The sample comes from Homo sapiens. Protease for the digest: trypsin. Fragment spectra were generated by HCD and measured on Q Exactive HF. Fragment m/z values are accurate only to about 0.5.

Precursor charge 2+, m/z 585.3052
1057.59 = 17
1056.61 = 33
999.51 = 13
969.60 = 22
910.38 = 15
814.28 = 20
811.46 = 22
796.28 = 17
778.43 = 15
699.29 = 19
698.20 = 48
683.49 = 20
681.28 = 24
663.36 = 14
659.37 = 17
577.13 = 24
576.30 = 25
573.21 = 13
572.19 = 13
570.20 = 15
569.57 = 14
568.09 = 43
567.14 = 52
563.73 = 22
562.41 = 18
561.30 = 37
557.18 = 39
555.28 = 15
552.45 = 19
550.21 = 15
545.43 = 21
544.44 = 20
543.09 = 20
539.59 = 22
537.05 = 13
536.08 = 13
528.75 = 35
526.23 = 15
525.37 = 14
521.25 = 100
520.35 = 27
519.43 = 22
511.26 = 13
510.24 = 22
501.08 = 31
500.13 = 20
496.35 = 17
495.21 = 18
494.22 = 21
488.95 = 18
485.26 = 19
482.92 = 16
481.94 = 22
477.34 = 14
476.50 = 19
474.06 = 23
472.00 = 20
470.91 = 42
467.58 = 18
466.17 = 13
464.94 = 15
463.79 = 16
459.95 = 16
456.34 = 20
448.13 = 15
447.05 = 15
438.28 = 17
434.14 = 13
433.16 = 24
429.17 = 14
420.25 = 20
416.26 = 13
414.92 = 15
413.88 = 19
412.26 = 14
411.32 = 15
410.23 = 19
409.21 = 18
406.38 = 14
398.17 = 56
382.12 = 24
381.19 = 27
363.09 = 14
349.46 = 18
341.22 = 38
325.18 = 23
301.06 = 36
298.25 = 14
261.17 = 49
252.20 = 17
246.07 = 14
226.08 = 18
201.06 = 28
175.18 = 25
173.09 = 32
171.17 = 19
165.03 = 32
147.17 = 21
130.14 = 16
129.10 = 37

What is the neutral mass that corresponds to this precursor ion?
Neutral mass: 1168.596 Da; formula: (m/z − 1.00728) × 2.

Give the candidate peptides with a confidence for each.
LSGTIHYHNK (prob. 0.99)

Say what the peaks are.
129.10 is y1-H2O+; 147.17 is y1+; 173.09 is a2+; 201.06 is b2+; 261.17 is y2+; 341.22 is b4-H2O+; 381.19 is y3-NH3+; 398.17 is y3+; 406.38 is y6++; 485.26 is y8++; 528.75 is y9++; 561.30 is y4+; 562.41 is y4+ isotope; 576.30 is precursor-H2O++; 681.28 is y5-NH3+; 698.20 is y5+; 699.29 is y5+ isotope; 811.46 is y6+; 969.60 is y8+; 1056.61 is y9+; 1057.59 is y9+ isotope